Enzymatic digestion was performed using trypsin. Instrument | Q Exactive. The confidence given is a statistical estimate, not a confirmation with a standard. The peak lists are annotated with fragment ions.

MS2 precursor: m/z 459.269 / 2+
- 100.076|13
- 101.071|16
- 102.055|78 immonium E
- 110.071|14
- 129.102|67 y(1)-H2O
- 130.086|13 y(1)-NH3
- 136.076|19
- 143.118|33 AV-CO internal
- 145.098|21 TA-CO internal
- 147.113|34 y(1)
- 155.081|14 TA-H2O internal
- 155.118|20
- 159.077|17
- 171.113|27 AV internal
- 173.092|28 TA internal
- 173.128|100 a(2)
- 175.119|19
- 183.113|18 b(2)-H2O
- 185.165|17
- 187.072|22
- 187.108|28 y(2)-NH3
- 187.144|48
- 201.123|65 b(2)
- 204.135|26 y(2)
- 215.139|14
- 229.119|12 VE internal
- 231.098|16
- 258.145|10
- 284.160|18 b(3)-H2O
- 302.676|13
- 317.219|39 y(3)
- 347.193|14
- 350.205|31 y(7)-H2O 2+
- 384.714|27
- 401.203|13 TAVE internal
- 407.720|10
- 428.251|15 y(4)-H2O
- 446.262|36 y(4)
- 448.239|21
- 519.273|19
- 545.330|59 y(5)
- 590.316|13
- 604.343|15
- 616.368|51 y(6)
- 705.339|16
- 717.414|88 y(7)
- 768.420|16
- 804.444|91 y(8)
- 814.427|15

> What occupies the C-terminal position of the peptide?
Lysine (K).

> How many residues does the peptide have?
The peptide is 9 residues long.

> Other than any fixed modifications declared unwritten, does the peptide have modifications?
No modifications to list.

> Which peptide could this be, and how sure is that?
LSTAVELGK
Conf.: 99%

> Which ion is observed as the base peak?
m/z 173.128: a(2), the first 2 residues (LS), charge 1+, minus CO.

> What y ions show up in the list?
y1, y2, y3, y4, y5, y6, y7 and y8.

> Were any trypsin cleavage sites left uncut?
The peptide contains none.

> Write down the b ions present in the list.
b2.